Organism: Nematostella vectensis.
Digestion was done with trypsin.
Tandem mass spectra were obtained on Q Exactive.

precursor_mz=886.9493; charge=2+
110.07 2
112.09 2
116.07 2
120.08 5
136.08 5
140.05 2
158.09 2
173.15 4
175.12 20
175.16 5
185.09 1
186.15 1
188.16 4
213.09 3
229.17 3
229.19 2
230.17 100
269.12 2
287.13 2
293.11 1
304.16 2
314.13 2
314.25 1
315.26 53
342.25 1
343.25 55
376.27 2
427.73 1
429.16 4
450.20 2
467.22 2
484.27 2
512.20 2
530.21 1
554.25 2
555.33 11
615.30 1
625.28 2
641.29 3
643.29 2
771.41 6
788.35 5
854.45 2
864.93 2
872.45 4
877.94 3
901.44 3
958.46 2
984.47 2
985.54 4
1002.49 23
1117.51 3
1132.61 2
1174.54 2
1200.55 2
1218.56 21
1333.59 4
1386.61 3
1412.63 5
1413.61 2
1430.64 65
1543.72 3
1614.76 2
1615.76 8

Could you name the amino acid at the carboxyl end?
Arginine [R].

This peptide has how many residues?
Residue count: 13.

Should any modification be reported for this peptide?
Yes, it has a TMT 6/10/11-plex tag on the N-terminus.

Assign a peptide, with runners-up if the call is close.
[TMT6plex]-IPDTDTLFSSYER (0.99)

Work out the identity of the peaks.
112.09 -> immonium R-NH3; 120.08 -> immonium F; 136.08 -> immonium Y; 158.09 -> y1-NH3; 175.12 -> y1; 185.09 -> int. PD-CO; 213.09 -> int. PD; 230.17 -> intact tag; 287.13 -> y2-NH3; 293.11 -> int. YE; 304.16 -> y2; 314.13 -> int. PDT; 315.26 -> a1; 343.25 -> b1; 429.16 -> int. PDTD; 450.20 -> y3-NH3; 467.22 -> y3; 530.21 -> int. PDTDT; 554.25 -> y4; 555.33 -> b3; 641.29 -> y5; 643.29 -> int. PDTDTL; 771.41 -> b5; 788.35 -> y6; 854.45 -> b6-H2O; 872.45 -> b6; 877.94 -> precursor-H2O^2; 901.44 -> y7; 984.47 -> y8-H2O; 985.54 -> b7; 1002.49 -> y8; 1117.51 -> y9; 1132.61 -> b8; 1200.55 -> y10-H2O; 1218.56 -> y10; 1333.59 -> y11; 1412.63 -> y12-H2O; 1413.61 -> y12-NH3; 1430.64 -> y12